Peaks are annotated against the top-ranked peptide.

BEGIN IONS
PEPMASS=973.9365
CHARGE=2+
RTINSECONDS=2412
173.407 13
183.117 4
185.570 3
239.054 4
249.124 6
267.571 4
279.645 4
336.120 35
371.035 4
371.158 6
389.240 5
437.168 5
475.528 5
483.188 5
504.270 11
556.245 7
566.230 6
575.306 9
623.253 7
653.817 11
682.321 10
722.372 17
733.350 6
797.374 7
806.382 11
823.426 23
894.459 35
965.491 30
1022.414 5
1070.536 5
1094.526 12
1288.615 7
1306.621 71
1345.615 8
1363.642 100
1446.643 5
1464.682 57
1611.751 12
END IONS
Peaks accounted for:
* 1363.642 = y13
* 1306.621 = y12
* 1464.682 = y14
* 336.120 = b3
* 894.459 = y8
* 965.491 = y9
* 823.426 = y7
* 722.372 = y6
* 1611.751 = y15
* 1094.526 = y10
* 504.270 = y4
* 653.817 = y12 2+
* 806.382 = y15 2+
* 682.321 = y13 2+
* 575.306 = y5
* 1345.615 = y13-H2O
* 1288.615 = y12-H2O
* 797.374 = y15-H2O 2+
* 623.253 = b6-H2O
* 249.124 = internal FT
* 371.158 = internal TGPD
* 566.230 = b5-H2O
* 483.188 = b4
* 389.240 = y3
Peptide matches: {"DGYFTGPDEAATFADELK": 0.99}
Precursor error: +0.2 ppm
Share of listed intensity explained: 87%
Cleavages seen: 12 of 17
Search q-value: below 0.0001

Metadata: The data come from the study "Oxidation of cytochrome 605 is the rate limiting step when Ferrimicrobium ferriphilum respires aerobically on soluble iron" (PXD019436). The biological material was derived from Ferrimicrobium acidiphilum DSM 19497. Recorded for this sample: strain: DSM 19497; material: cells. For digestion, trypsin was used. Note that the data were acquired on Orbitrap Fusion with HCD fragmentation.